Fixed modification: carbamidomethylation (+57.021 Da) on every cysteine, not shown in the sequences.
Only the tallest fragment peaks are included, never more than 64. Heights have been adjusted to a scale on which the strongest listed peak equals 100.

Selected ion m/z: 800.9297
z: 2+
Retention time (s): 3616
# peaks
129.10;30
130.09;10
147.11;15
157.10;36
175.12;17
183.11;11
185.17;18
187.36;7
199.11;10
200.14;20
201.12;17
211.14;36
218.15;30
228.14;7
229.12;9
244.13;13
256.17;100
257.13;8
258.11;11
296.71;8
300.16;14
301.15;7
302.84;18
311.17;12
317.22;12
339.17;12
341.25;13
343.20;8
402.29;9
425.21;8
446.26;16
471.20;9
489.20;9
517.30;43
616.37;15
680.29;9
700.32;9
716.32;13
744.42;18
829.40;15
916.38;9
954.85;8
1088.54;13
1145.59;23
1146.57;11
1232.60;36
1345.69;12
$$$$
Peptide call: VGVISGSEQQVAEVAK (prob. 0.99)
Mass error: -1.2 ppm | Matched intensity: 62% | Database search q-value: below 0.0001 | Organism: Proteus mirabilis | Observed mass: 1599.845 Da
Identified fragments: y1 = 147.11; y2 = 218.15; y3 = 317.22; y4 = 446.26; y5 = 517.30; y6 = 616.37; y7 = 744.42; y10 = 1088.54; y11 = 1145.59; y12 = 1232.60; y13 = 1345.69; b2 = 157.10; b3 = 256.17; y1-NH3 = 130.09; y2-H2O = 200.14; y2-NH3 = 201.12; a2 = 129.10; internal QV = 228.14; internal EV = 229.12; internal QQ = 257.13; internal EQ = 258.11; internal VAE = 300.16

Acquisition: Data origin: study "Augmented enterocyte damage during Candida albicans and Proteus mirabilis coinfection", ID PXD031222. The study covers Candida albicans and Proteus mirabilis HI4320. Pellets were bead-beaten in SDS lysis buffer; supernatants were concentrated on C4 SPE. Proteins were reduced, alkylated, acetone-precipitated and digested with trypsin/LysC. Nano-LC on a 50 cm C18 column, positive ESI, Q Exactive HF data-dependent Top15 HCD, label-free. Proteolysis: trypsin. Spectra from Q Exactive HF.